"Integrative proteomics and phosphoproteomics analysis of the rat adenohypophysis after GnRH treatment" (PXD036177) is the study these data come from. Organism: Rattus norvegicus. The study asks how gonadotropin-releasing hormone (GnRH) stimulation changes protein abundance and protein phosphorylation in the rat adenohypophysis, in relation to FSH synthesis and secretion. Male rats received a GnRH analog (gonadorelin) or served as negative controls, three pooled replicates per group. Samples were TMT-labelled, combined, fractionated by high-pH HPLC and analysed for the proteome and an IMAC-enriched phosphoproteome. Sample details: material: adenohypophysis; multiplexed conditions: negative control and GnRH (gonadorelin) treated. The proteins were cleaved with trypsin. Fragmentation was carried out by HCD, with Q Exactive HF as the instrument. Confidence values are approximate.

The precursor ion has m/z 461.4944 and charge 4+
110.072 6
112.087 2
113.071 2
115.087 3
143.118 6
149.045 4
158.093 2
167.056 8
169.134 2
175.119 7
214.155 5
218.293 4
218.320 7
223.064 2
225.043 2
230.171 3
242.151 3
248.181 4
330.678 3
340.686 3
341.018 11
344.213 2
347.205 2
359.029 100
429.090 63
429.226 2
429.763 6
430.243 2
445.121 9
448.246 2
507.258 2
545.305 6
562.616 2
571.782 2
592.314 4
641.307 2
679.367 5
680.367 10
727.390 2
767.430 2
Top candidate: [TMT6plex]-NC[Carbamidomethyl]RPANAERPTTAR (fairly high, 90%)
Elemental formula: C71[13C]4H128N27[15N]O24S; Calculated monoisotopic mass: 1841.9482 Da; Error: +0.2 ppm; Bonds covered: 8 of 13; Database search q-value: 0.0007; Protein: U3 small nucleolar RNA-associated protein 18 homolog (Utp18, A0A8I5ZPJ9); Organism: Rattus norvegicus; Residues whose order the peaks leave open: C2-R3, P4-A7, T12-A13
Peak identities:
175.12,y1
545.31,y5
592.31,y11(2+)
230.17,tag ion
330.68,b3(2+)
112.09,immonium R-NH3
158.09,y1-NH3
571.78,b8(2+)
430.24,y4-H2O
347.21,y3
507.26,b7(2+)
344.21,b1
448.25,y4